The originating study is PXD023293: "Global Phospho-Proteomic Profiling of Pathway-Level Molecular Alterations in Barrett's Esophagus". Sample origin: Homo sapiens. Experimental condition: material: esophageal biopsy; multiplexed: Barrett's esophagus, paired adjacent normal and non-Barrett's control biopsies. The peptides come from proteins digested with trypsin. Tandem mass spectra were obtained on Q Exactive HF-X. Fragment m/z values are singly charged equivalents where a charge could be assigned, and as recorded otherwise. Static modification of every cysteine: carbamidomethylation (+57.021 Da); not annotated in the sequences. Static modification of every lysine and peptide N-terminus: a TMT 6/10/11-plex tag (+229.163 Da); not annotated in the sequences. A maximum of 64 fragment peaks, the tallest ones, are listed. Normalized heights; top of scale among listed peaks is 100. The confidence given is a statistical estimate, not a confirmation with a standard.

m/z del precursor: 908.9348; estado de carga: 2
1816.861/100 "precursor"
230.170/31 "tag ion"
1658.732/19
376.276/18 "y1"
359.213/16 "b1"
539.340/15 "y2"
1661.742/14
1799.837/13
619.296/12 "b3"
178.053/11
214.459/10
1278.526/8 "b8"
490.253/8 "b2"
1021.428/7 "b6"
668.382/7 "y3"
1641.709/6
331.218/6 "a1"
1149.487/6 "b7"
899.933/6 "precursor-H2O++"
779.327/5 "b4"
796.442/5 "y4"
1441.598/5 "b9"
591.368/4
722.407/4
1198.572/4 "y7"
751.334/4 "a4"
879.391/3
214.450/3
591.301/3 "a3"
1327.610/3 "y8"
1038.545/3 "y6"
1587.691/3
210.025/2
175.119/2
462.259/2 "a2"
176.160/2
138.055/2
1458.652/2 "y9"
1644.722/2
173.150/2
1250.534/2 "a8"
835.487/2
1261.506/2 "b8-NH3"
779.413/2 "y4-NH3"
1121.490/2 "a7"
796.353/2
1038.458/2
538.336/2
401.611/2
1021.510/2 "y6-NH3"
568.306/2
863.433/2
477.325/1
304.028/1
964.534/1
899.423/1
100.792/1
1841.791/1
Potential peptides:
1) EMECQNQEYK - 0.99
PTMs: only the fixed ones; Monoisotopic mass: 1815.8537 Da; Mass error: +0.7 ppm; Explained intensity: 70%; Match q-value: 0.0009; From protein: Keratin, type I cytoskeletal 13 (KRT13, P13646); Position in protein: 380-389